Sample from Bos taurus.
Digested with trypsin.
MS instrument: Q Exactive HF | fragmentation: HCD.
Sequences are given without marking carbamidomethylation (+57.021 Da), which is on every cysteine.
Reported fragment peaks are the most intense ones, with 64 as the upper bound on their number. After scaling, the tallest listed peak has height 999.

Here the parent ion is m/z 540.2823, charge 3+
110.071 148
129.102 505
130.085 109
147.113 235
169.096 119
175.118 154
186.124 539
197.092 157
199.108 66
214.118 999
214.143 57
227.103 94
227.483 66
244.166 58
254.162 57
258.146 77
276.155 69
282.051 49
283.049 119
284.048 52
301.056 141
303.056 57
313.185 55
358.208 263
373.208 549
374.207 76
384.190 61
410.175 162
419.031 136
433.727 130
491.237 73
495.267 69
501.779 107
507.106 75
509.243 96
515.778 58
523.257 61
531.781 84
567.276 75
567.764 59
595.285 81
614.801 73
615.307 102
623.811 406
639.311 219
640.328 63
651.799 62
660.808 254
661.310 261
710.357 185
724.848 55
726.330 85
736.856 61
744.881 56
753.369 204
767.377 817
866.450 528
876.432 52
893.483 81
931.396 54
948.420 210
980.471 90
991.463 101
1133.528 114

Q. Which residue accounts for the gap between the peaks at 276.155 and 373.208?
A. Gap: 97.053 | Match: proline (P) | Residue mass: 97.053

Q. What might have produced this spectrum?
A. LGKPRPEDHTDPEK (0.90)

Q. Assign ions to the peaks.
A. 147.113 y1, 276.155 y2, 373.208 y3, 726.330 y6, 660.808 y11^2+, 724.848 y12^2+, 753.369 y13^2+, 893.483 b8, 515.778 b9^2+, 623.811 b11^2+, 736.856 b13^2+, 129.102 y1-H2O, 130.085 y1-NH3, 258.146 y2-H2O, 651.799 y11-H2O^2+, 614.801 b11-H2O^2+, 615.307 b11-NH3^2+, 595.285 internal PRPED, 110.071 imm(H), 661.310 y11^2+ isotope

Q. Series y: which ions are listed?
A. y1, y2, y3, y6, y11, y12 and y13.

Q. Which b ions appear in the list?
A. b8, b9, b11 and b13.